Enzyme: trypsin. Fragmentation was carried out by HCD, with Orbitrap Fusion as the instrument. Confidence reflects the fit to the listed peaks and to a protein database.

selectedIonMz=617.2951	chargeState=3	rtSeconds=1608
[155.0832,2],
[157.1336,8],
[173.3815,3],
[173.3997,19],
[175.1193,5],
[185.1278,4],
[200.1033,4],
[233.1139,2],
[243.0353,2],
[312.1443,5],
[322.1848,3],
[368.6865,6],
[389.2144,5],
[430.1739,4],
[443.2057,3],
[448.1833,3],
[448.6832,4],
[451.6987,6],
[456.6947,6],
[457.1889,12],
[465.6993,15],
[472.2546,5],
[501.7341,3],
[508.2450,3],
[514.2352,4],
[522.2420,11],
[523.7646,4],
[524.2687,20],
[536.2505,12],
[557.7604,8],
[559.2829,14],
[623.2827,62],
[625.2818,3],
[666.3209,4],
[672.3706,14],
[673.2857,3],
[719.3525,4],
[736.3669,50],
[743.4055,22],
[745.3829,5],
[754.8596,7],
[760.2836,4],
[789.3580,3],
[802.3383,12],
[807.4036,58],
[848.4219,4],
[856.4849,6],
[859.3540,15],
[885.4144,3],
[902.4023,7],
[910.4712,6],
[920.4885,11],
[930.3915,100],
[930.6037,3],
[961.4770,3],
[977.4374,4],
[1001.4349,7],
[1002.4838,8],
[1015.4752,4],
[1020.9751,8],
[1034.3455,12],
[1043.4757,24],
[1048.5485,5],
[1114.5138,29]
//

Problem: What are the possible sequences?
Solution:
1. ADRENSEGAIALSM[+15.9949]VDR: 99%

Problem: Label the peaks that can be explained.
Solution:
y1 175.1193
y3 389.2144
y4 536.2505
y5 623.2827
y5(2+) 312.1443
y6 736.3669
y6(2+) 368.6865
y7 807.4036
y8 920.4885
y10 1048.5485
b6 673.2857
b7 802.3383
b8 859.3540
b9 930.3915
b9(2+) 465.6993
b10 1043.4757
b10(2+) 522.2420
b11 1114.5138
b11(2+) 557.7604
y4-CH4SO 472.2546
y5-CH4SO 559.2829
y6-CH4SO 672.3706
y7-CH4SO 743.4055
y8-CH4SO 856.4849
b9-H2O(2+) 456.6947
b9-NH3(2+) 457.1889
a9 902.4023
a10 1015.4752
internal AI-CO 157.1336
internal AI 185.1278

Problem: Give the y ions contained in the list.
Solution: y1, y3, y4, y5, y6, y7, y8 and y10.

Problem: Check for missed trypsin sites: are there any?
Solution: 1 in total, after R3.

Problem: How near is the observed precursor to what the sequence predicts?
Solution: Calculated m/z 617.2951 implies an error of -0.1 ppm.

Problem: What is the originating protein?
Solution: Elongation factor Ts (tsf, A0A0D8FVW0), residues 53 to 69.